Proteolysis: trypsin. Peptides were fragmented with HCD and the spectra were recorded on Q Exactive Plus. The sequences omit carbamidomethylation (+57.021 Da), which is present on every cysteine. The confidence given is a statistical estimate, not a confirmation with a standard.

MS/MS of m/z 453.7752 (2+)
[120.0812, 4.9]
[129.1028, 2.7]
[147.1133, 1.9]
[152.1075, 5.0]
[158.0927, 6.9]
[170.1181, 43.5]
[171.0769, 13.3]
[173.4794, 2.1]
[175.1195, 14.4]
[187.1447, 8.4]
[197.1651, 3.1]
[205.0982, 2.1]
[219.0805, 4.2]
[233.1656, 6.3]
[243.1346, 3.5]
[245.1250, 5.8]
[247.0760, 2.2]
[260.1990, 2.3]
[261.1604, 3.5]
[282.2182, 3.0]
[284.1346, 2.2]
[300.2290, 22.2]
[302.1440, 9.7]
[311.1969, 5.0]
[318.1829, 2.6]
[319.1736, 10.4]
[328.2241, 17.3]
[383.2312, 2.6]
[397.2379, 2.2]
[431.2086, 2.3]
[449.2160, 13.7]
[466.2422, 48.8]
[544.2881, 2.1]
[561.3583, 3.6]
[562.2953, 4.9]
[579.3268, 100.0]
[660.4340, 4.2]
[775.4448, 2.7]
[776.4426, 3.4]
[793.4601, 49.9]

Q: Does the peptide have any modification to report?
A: Yes; hydroxyisobutyrylation on K2.

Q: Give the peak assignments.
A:
579.33 y5
793.46 y6
466.24 y4
300.23 a2
328.22 b2
175.12 y1
449.22 y4-NH3
319.17 y3
302.14 y3-NH3
158.09 y1-NH3
233.17 internal IF-CO
245.13 y2-NH3
311.20 b2-NH3
562.30 y5-NH3
120.08 imm F
261.16 internal IF
775.44 y6-H2O
318.18 internal IFG
397.24 y6^2
205.10 internal FG

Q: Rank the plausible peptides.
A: {"IK[hydroxyisobutyryl]IFGSR": "highly likely, 90%"}